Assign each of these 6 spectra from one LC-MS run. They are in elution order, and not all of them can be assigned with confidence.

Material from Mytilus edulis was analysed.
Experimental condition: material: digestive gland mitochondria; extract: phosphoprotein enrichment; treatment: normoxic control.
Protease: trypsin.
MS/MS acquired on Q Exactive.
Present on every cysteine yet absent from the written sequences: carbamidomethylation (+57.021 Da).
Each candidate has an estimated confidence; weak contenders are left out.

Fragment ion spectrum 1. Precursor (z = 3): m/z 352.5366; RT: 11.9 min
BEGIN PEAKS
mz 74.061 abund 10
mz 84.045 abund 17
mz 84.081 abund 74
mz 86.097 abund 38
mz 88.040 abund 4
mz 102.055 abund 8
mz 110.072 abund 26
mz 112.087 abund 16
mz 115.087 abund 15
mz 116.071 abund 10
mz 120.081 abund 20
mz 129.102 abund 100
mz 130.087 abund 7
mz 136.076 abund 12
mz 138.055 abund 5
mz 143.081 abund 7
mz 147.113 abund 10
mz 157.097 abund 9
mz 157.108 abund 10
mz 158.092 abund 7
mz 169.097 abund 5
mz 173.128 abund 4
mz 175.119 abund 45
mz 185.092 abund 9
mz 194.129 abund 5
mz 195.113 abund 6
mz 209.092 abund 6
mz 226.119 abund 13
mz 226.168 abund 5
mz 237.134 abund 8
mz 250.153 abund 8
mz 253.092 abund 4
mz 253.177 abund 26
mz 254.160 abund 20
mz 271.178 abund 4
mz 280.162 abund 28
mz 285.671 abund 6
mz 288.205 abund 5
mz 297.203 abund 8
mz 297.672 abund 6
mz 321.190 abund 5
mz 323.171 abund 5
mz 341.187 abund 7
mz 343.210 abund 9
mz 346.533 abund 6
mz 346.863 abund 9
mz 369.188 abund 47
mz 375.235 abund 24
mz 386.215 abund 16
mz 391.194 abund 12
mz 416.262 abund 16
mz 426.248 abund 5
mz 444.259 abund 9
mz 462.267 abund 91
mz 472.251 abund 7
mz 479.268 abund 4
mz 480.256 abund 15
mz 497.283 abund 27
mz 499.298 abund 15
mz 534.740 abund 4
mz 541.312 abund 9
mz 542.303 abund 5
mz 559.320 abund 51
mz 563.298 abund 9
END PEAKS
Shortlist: unknown
Observed mass: 1054.588 Da

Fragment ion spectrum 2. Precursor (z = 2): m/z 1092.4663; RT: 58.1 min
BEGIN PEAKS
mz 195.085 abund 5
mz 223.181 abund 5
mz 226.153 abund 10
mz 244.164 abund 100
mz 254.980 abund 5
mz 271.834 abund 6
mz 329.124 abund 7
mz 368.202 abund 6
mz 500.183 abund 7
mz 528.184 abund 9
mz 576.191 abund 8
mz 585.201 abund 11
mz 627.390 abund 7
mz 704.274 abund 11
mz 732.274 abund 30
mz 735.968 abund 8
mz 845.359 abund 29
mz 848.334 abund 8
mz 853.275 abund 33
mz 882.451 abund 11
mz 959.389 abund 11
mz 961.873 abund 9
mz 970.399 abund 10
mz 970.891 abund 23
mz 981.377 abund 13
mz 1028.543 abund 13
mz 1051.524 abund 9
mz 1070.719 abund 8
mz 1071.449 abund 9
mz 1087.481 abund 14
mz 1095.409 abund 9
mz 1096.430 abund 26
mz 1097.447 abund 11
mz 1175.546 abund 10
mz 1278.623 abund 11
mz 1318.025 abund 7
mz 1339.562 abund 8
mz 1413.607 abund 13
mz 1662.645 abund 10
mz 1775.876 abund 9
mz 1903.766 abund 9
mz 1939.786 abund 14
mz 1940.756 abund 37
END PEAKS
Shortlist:
1. CTEHGFIN(deam)KPACMDYDPK (prob. 65%)
2. CTEHGFINKPACMDYDPK at M+1 (prob. 5%)
3. none of these (prob. 30%)
Deamidation and a 13C precursor both add about 1 Da.
Observed mass: 2182.918 Da
Peak identities under the best match: 195.085 int HG | 226.153 y2-H2O | 244.164 y2 | 329.124 int PAC | 528.184 b4 | 585.201 b5 | 704.274 a6 | 732.274 b6 | 845.359 b7 | 961.873 b16-H2O++ | 970.891 b16++ | 981.377 y8-H2O | 1071.449 b9-NH3 | 1096.430 y9 | 1339.562 y11 | 1662.645 b14 | 1940.756 b16

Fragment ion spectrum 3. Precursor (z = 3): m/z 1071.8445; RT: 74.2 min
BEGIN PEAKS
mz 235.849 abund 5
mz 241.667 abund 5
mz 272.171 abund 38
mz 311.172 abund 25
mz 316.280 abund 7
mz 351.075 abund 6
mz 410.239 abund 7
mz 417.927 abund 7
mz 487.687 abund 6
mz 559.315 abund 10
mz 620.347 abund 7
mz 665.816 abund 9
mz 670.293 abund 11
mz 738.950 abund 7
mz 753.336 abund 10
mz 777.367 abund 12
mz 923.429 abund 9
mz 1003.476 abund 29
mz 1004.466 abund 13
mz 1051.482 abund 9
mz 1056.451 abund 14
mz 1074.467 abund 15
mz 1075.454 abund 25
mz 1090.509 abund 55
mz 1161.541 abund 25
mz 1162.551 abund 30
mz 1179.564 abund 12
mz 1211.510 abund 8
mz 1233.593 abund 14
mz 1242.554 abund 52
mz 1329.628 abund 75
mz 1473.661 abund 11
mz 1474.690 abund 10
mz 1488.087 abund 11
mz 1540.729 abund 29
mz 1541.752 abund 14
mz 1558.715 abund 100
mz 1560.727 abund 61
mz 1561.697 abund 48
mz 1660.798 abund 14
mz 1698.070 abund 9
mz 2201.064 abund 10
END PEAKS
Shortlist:
1. AFAGEGHM(ox)LGSPAPNVVSGSPAASGSANDEAALR at M+2 (prob. 85%)
2. AFAGEGHM(ox)LGSPAPN(deam)VVSGSPAASGSANDEAALR at M+1 (prob. 5%)
Deamidation and a 13C precursor both add about 1 Da.
Observed mass: 3212.512 Da (M+2 peak); Order not shown by the fragments: A1-H7, M8-S11, P12-A13, P14-V17, S18-S20, P21-A22, G25-D29, E30-R34
Peak identities under the best match: 311.172 int PNV | 410.239 int PNVV | 559.315 y5 | 670.293 b7 | 923.429 b10-CH4SO | 1003.476 y10 | 1056.451 b11-H2O | 1074.467 b11 | 1090.509 y11 | 1161.541 y12 | 1162.551 y12 13C | 1242.554 b13 | 1329.628 y14 | 1560.727 y17

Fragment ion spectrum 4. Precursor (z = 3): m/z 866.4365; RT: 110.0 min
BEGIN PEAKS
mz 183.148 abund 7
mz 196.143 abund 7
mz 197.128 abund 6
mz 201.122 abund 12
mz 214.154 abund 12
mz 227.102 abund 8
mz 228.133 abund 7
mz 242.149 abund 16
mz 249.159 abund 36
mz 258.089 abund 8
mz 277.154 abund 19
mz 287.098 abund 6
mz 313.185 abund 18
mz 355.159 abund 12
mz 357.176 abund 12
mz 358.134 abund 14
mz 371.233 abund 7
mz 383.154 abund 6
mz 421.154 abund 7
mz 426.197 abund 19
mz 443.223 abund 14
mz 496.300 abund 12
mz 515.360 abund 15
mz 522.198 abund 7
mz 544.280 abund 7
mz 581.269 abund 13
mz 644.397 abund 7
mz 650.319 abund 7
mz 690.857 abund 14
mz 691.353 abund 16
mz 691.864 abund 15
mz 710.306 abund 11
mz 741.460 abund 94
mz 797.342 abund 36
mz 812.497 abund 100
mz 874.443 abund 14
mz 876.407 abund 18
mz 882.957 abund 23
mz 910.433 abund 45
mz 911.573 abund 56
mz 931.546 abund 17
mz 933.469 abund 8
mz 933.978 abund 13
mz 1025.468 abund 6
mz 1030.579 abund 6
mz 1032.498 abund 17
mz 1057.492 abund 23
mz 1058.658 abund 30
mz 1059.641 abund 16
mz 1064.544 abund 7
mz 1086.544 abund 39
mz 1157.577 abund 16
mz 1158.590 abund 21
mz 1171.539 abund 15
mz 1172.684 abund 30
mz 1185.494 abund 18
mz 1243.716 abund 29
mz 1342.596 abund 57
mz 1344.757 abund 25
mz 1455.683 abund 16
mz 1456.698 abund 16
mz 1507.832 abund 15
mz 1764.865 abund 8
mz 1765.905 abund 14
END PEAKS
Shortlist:
1. ADNGLLM(ox)TPCYTANFVAPEVLKR at M+1 (prob. 98%)
Observed mass: 2596.288 Da (M+1 peak); Order not shown by the fragments: A1-G4, L5-M7, P9-C10, N14-F15, V20-R23
Peak identities: 287.098 int DNG | 358.134 b4 | 371.233 y6++ | 421.154 int PCY | 515.360 y4 | 522.198 int TPCY | 644.397 y5 | 741.460 y6 | 812.497 y7 | 874.443 y15-NH3++ | 882.957 y15++ | 911.573 y8 | 933.469 y16++ | 933.978 y16++ 13C | 1025.468 b10-CH4SO | 1172.684 y10 | 1243.716 y11 | 1344.757 y12 | 1507.832 y13

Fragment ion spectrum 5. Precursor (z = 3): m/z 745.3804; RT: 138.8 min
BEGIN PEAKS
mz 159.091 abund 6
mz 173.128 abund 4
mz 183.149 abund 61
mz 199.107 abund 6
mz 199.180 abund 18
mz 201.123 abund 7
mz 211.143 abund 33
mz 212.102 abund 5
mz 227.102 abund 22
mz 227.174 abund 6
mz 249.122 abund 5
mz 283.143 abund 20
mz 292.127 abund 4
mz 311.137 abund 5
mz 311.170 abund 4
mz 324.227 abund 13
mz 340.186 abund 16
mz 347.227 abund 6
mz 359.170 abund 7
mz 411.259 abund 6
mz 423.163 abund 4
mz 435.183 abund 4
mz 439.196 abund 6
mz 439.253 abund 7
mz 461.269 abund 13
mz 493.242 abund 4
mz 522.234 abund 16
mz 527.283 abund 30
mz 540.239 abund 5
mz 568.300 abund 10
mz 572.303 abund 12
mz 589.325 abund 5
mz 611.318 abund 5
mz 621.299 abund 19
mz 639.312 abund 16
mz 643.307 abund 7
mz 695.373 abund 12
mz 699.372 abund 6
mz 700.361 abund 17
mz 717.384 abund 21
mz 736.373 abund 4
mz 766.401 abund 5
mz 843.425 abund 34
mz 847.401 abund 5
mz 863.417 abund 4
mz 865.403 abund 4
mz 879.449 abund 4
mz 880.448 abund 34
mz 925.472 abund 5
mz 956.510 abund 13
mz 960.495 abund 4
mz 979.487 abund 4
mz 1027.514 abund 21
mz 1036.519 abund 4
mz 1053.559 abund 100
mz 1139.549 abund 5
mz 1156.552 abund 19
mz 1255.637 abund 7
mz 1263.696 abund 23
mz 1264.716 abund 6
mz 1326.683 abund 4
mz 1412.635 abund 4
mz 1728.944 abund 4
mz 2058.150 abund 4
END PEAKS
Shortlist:
1. YFQTVPELVEFYQQNSLK at M+1 (prob. 99%)
Observed mass: 2233.119 Da (M+1 peak); Order not shown by the fragments: Y1-F2, S16-K18
Peak identities: 283.143 a2 | 311.137 b2 | 340.186 int PEL | 347.227 y3 | 439.196 b3 | 439.253 int VPEL | 461.269 y4 | 522.234 b4-H2O | 540.239 b4 | 572.303 y5-NH3 | 589.325 y5 | 611.318 a5 | 621.299 b5-H2O | 639.312 b5 | 699.372 y6-H2O | 700.361 y6-NH3 | 717.384 y6 | 736.373 b6 | 847.401 b7-H2O | 863.417 y7-NH3 | 865.403 b7 | 880.448 y7 | 1027.514 y8 | 1156.552 y9 | 1255.637 y10

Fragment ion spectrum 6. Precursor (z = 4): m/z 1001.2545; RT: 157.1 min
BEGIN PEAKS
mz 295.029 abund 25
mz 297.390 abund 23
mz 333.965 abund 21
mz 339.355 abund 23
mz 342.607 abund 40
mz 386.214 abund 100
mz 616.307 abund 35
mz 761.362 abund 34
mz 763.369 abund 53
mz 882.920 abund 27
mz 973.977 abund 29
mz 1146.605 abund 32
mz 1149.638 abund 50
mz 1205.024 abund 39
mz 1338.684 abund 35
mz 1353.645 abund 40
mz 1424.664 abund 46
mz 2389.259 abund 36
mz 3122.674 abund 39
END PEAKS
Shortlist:
1. GIDQNRPLAAIIQDIASEWDLANAADYALQFTEPNR at M+2 (prob. 55%)
2. none of these (prob. 45%)
Observed mass: 4000.989 Da (M+2 peak)
Peak identities: 386.214 y3 | 616.307 y5 | 763.369 y6 | 1149.638 b11 | 1353.645 y11 | 1424.664 y12